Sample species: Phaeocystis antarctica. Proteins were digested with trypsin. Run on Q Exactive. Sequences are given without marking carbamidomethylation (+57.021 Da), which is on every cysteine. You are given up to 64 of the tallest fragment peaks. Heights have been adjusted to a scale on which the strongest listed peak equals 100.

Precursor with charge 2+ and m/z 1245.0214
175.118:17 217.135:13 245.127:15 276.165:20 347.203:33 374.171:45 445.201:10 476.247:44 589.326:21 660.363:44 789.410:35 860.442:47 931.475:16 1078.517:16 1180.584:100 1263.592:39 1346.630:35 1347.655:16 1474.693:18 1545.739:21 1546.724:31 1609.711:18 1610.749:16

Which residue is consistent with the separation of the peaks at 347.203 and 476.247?
Gap: 129.044 | Match: glutamate (E) | Residue mass: 129.043

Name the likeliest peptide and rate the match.
1) GDSCSPFEAQM(ox)ANM(ox)AAEALEATR 0.99

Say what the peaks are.
y1 +R	175.118
y2 +T	276.165
y3 +A	347.203
y4 +E	476.247
y5 +L	589.326
y6 +A	660.363
y7 +E	789.410
y8 +A	860.442
y9 +A	931.475
y10 +M(ox)	1078.517
y12 +AN	1263.592
y15 +AQM(ox)	1609.711
y13-CH4SO	1346.630
y14-CH4SO	1474.693
internal-PF	245.127
internal-PFE	374.171

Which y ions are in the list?
y1, y2, y3, y4, y5, y6, y7, y8, y9, y10, y12 and y15.

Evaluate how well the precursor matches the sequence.
The theoretical m/z is 1245.0225, which gives an error of -0.9 ppm.